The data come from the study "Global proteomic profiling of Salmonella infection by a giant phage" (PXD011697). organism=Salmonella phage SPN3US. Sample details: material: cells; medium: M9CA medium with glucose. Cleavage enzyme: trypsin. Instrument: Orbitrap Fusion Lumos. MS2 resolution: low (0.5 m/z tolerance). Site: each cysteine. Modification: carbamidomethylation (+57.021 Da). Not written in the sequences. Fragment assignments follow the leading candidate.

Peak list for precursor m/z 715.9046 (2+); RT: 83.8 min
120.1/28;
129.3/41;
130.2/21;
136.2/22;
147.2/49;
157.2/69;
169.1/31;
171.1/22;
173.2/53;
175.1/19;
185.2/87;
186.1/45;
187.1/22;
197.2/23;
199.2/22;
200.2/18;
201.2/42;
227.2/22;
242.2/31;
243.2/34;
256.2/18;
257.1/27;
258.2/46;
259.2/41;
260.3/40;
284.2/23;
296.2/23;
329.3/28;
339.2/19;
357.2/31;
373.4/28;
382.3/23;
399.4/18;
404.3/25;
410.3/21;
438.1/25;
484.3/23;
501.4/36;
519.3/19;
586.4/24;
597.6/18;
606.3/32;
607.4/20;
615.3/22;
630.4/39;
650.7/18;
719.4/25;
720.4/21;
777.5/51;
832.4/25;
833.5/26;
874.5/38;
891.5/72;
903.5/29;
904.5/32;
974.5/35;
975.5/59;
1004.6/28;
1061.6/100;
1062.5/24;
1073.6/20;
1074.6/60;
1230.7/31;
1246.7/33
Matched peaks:
120.1: imm(F)
147.2: y1
157.2: a2
185.2: b2
242.2: b3
260.3: y2
373.4: y3
399.4: a5
410.3: b5-NH3
484.3: y4-NH3
501.4: y4
630.4: y5
777.5: y6
891.5: y7
1004.6: y8
1061.6: y9
1062.5: y9 M+1
1246.7: y11
Call: IAGQGLNFEQLLK (near certain)
Modified residues: none | Molecular formula: C65H107N17O19 | Monoisotopic mass: 1429.7929 Da | Bond coverage: 11 of 12 | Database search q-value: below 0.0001 | Observed mass: 1429.795 Da | Order not shown by the fragments: I1-A2